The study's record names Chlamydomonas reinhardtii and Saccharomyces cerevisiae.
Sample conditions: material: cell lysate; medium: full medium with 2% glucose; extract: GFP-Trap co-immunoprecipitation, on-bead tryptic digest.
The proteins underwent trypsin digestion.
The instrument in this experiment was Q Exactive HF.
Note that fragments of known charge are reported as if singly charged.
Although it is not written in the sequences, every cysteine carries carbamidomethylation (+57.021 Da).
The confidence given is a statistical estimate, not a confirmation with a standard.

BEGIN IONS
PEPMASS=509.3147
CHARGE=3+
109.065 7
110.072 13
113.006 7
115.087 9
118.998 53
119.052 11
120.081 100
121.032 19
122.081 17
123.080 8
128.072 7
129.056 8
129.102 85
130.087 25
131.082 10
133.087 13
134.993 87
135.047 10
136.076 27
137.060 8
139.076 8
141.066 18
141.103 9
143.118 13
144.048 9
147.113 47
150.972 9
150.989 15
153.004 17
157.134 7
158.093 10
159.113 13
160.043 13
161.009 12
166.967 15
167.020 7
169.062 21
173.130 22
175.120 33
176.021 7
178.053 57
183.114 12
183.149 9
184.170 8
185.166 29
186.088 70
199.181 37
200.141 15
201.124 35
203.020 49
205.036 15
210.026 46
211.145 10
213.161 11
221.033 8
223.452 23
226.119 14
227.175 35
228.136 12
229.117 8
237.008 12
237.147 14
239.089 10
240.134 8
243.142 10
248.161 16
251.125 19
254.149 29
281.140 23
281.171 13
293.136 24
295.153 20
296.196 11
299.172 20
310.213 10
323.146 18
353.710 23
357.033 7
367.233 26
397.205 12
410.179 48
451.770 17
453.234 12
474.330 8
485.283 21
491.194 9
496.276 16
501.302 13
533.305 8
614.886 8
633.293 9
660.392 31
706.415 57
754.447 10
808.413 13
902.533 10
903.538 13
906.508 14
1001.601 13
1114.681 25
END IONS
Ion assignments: {"129.102": "y1-H2O", "130.087": "y1-NH3", "147.113": "y1", "158.093": "a2", "169.062": "b2-NH3", "186.088": "b2", "248.161": "y2", "299.172": "b3", "451.770": "y8(2+)", "474.330": "y4", "501.302": "y9(2+)", "660.392": "y6", "902.533": "y8", "1001.601": "y9", "1114.681": "y10"}
Hits: {"ANLLLVNKADLLTK": 0.99}
Error: -1.1 ppm | Intensity explained: 20% | Cleavages seen: 9 of 13 | Protein: Large subunit GTPase 1 (LSG1, P53145) | Protein positions: 230-243 | Species: Saccharomyces cerevisiae | Observed mass: 1524.922 Da